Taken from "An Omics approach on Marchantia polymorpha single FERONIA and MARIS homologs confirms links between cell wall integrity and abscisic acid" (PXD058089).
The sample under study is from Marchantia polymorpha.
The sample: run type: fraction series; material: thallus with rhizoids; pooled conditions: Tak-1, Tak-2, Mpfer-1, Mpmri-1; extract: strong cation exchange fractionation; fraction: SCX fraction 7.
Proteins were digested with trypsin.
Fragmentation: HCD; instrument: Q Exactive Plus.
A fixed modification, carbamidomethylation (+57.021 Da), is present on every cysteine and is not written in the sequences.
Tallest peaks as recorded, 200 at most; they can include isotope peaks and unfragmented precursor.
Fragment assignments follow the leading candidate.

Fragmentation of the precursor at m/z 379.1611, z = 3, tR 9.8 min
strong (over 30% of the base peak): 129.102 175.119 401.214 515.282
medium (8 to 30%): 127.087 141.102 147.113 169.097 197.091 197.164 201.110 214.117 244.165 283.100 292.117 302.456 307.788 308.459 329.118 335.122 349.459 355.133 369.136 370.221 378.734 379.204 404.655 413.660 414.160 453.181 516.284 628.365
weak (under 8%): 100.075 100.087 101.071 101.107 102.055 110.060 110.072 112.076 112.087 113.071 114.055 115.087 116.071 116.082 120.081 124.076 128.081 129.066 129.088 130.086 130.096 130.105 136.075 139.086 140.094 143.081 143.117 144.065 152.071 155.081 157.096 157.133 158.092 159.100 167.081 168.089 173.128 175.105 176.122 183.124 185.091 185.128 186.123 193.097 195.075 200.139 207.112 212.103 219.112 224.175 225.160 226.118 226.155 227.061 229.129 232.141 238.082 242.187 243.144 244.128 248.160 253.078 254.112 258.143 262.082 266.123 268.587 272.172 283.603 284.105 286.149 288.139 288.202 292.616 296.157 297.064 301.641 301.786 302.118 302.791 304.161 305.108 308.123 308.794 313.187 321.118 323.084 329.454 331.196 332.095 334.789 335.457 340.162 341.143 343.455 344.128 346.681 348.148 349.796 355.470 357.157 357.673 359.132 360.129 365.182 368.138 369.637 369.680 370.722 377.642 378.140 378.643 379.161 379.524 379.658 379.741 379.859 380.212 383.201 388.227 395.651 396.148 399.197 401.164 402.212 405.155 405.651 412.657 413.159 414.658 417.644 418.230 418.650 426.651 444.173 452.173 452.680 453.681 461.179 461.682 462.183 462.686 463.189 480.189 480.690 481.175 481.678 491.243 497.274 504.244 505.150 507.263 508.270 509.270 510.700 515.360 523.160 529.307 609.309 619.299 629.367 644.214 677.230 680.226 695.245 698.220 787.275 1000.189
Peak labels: 175.119 = y1 +R, 304.161 = y2 +E, 401.214 = y3 +P, 201.110 = y3(2+), 529.307 = y4 +K, 461.682 = y8(2+), 308.123 = y8(3+), 214.117 = b2 +VN, 368.138 = b7(2+), 158.092 = y1-NH3, 286.149 = y2-H2O, 383.201 = y3-H2O, 197.091 = b2-NH3, 365.182 = b4-NH3, 359.132 = b7-H2O(2+), 186.123 = a2, 379.161 = parent(3+), 101.107 = Imm-K, 102.055 = Imm-E, 112.087 = Imm-R-NH3, 176.122 = y1 iso1, 462.183 = y8(2+) iso1, 462.686 = y8(2+) iso2, 463.189 = y8(2+) iso3
Proposed sequence: VNPAGDKPER with an iron(III) ion in place of three protons (+52.911 Da); the site is not settled
Estimated confidence: 90%
Competing matches: none